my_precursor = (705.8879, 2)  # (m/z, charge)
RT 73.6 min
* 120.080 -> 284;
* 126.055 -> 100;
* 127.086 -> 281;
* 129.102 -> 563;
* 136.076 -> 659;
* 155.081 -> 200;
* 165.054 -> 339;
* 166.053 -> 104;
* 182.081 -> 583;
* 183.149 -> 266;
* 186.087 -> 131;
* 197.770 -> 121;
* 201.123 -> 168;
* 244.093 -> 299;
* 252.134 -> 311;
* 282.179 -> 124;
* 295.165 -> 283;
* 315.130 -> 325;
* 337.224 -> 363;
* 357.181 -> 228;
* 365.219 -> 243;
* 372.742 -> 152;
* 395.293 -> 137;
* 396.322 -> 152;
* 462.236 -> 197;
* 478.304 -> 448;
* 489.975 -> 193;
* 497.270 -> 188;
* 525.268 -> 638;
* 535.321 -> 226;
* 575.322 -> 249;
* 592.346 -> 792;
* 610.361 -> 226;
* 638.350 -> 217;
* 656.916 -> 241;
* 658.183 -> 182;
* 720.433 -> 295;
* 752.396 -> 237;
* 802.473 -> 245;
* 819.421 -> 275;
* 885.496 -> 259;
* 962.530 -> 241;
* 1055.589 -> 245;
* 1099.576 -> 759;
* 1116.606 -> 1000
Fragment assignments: 182.08 y1, 295.17 y2, 819.42 y7, 155.08 b2, 252.13 b3, 365.22 b4, 478.30 b5, 592.35 b6, 1116.61 b11, 575.32 b6-NH3, 1099.58 b11-NH3, 127.09 a2, 337.22 a4, 186.09 int(AN), 244.09 int(NE), 282.18 int(PIA), 315.13 int(ANE), 525.27 int(PIANE), 535.32 int(PPILN), 638.35 int(PIANEI), 136.08 imm. Y
Proposed peptides:
  GPPILNPIANEIY: very high, 99%
Mods: none
Chemical formula: C66H103N15O19
Calculated monoisotopic mass: 1409.7555 Da
Bond coverage: 7 of 12
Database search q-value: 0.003
Stretches of unproven order: G1-P2, P7-E11

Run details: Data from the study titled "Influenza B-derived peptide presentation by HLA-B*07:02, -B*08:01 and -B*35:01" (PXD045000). Species sampled: Homo sapiens. Sample details: strain: C1R.B*07:02; material: B-lymphoblastoid cells; genotype: transfected with HLA-B*07:02; treatment: uninfected; extract: HLA class I peptides immunopurified with W6/32 antibody; fraction: pool 8. Enzyme: none (no digestion step). Data acquired on Q Exactive.